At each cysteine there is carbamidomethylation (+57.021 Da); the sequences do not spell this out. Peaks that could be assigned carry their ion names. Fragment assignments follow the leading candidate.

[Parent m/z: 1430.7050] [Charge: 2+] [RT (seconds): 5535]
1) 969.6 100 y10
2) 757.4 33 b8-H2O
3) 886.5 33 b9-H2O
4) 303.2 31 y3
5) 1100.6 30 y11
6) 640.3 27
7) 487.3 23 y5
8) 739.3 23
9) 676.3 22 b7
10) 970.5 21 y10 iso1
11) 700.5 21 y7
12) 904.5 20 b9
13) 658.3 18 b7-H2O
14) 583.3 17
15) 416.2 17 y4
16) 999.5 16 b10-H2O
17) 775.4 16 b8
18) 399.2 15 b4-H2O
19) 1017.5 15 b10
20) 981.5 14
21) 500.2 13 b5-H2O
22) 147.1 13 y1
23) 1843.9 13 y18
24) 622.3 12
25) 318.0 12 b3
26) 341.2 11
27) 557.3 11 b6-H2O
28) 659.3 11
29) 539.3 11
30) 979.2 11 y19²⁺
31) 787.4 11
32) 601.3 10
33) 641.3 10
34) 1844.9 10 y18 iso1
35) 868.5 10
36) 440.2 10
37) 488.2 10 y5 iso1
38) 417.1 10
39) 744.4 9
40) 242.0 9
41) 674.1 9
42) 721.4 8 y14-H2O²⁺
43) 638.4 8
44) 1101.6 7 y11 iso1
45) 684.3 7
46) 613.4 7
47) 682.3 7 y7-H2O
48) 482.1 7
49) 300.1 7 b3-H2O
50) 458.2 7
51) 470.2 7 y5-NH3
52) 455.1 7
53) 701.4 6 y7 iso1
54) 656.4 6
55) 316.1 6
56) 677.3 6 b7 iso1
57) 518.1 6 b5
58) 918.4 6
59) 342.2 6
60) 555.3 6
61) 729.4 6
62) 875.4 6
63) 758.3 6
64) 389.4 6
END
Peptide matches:
* TTDVTGTVELPEGTEMVMPGDNVALGVK (confident, 99%)
Mods: none
Formula: C121H202N30O45S2
Monoisotopic mass: 2859.3882 Da
Precursor mass error: +2.5 ppm
Matched intensity: 65%
Cleavages seen: 13 of 27
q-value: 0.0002
Observed mass: 2859.395 Da

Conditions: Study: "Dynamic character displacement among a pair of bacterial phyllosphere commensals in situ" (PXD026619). Organisms in this study: Rhizobium sp. Leaf68 and Sphingomonas sp. Leaf257. Digestion protease: trypsin. Fragmentation by HCD; spectra measured on Orbitrap Fusion. Fragment masses are of low resolution, good to about 0.5 m/z.